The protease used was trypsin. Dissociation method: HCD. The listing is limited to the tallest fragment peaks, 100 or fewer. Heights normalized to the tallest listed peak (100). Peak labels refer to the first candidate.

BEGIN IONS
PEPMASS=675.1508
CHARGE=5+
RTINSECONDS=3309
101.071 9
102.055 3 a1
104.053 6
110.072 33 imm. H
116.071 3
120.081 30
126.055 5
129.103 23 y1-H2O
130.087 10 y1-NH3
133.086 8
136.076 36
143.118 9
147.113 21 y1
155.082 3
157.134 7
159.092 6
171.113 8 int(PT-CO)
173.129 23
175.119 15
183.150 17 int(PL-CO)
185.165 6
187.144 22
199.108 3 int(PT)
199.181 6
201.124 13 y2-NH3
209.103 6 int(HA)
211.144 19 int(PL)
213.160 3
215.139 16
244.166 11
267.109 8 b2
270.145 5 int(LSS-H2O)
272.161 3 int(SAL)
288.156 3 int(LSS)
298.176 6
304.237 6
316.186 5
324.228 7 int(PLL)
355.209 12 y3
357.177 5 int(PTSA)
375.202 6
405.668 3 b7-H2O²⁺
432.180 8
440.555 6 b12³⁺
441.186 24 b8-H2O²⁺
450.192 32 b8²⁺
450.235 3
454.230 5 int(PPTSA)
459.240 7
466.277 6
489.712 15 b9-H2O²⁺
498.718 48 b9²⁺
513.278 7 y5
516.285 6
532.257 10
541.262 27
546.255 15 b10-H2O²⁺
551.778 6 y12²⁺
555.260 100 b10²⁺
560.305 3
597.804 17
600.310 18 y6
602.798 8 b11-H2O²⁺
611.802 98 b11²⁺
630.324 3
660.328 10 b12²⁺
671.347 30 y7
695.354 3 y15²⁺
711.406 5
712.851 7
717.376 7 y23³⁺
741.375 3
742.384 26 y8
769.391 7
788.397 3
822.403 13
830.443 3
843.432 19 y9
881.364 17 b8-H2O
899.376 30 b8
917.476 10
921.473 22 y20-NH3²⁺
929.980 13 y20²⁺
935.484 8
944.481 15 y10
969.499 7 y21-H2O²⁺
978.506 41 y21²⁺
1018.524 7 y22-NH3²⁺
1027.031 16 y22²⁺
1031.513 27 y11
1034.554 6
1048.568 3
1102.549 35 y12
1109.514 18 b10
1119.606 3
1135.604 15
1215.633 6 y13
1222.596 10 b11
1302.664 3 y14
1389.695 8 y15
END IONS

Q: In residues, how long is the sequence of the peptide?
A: 34 residues.

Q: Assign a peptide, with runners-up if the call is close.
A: EHHEHASAPLLPPPPTSALSSIASTTAASSAHAK, probability 99%

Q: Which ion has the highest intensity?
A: m/z 555.260 is b10²⁺: the first 10 residues (EHHEHASAPL), charge 2+.

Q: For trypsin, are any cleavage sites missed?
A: Zero.